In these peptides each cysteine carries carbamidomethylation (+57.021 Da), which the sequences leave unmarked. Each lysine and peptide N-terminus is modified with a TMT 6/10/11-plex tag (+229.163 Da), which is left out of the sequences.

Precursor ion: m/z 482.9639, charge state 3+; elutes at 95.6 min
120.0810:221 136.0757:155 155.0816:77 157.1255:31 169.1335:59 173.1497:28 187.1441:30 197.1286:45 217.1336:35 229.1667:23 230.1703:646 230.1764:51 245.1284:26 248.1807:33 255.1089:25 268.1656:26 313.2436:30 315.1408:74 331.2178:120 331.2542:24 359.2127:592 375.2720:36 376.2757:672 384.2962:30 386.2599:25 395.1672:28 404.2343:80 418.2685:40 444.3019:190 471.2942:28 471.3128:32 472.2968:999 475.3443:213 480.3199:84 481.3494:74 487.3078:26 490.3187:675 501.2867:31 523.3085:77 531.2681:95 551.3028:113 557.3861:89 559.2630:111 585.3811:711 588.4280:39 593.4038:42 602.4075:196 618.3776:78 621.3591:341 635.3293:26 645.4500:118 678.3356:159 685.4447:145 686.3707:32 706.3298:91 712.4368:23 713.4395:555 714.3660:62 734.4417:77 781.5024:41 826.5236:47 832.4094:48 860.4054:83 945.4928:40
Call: EILQIMNK (99%)
PTMs: only the fixed ones | Precursor error: +1.2 ppm | Matched intensity: 65% | Bonds covered: 7 of 7 | Source protein: Polyribonucleotide nucleotidyltransferase 1, mitochondrial (PNPT1, Q8TCS8) | Position in protein: 584-591 | Organism: Homo sapiens | Residues the ladder does not order: none
Labelled peaks: 472.2968 b2, 585.3811 b3, 490.3187 y2, 376.2757 y1, 230.1703 tag ion, 359.2127 b1, 713.4395 b4, 621.3591 y3, 444.3019 a2, 685.4447 a4, 331.2178 a1, 557.3861 a3, 734.4417 y4, 826.5236 b5

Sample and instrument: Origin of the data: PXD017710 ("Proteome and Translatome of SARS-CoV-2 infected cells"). The sample originates from Homo sapiens. Experimental condition: run type: fraction series; material: cells; fraction: 6. Digestion of the proteins employed trypsin. Instrument: Q Exactive HF, HCD.